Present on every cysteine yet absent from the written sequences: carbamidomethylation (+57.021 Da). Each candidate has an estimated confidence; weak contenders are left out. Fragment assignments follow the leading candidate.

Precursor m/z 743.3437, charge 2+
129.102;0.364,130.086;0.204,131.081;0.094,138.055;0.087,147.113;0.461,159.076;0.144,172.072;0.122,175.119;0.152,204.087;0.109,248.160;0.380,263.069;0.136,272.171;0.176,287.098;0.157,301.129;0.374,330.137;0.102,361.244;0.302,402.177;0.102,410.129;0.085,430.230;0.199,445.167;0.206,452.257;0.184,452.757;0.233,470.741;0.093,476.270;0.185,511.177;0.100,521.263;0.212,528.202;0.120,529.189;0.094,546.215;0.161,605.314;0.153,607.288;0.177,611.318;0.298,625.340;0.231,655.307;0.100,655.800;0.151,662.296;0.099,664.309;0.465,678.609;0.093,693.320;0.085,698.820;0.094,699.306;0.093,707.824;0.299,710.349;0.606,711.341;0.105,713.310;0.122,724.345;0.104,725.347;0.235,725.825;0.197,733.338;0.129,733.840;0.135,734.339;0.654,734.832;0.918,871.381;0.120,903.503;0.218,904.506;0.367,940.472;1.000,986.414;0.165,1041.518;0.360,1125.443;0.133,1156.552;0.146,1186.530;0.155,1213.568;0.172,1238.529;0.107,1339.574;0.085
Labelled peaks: 129.102 (y1-H2O); 130.086 (y1-NH3); 131.081 (a2); 147.113 (y1); 159.076 (b2); 172.072 (internal NG); 248.160 (y2); 287.098 (internal NGD); 330.137 (b4); 361.244 (y3); 445.167 (b5); 470.741 (y8 2+); 476.270 (y4); 521.263 (y9 2+); 528.202 (b6-H2O); 529.189 (b6-NH3); 546.215 (b6); 605.314 (y5); 607.288 (y11 2+); 655.307 (y12-H2O 2+); 655.800 (y12-NH3 2+); 664.309 (y12 2+); 693.320 (internal PTHEDL); 698.820 (y13-H2O 2+); 699.306 (y13-NH3 2+); 707.824 (y13 2+); 725.347 (y6-NH3); 734.339 (prec-H2O 2+); 734.832 (prec-NH3 2+); 940.472 (y8); 1041.518 (y9); 1125.443 (b11); 1156.552 (y10); 1213.568 (y11); 1238.529 (b12); 1339.574 (b13)
Best hit: ASNGDTPTHEDLTK
Confidence: 0.99
Calculated monoisotopic mass: 1484.6743 Da | Matched intensity: 63% | Cleavages seen: 11 of 13 | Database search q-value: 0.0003 | Species: Homo sapiens

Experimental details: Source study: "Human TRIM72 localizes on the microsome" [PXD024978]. The sample derives from Homo sapiens. Streptactin affinity purification of 2xStrep-TRIM72 from HEK293T, Superose 6 SEC; microvesicle fraction lysed in SDS, FASP trypsin digest; nano-LC C18 Q Exactive top10 DDA; SEQUEST search of human UniProt. Conditions of this sample: strain: HEK293T; material: TRIM72-bound microvesicle fraction (size exclusion chromatography); genotype: overexpression of 2xStrep-tagged human TRIM72; time: 48 h after transfection; extract: streptactin affinity purification and size exclusion fraction, FASP digest. Proteins were proteolysed with trypsin. Spectra were recorded on Q Exactive using HCD fragmentation.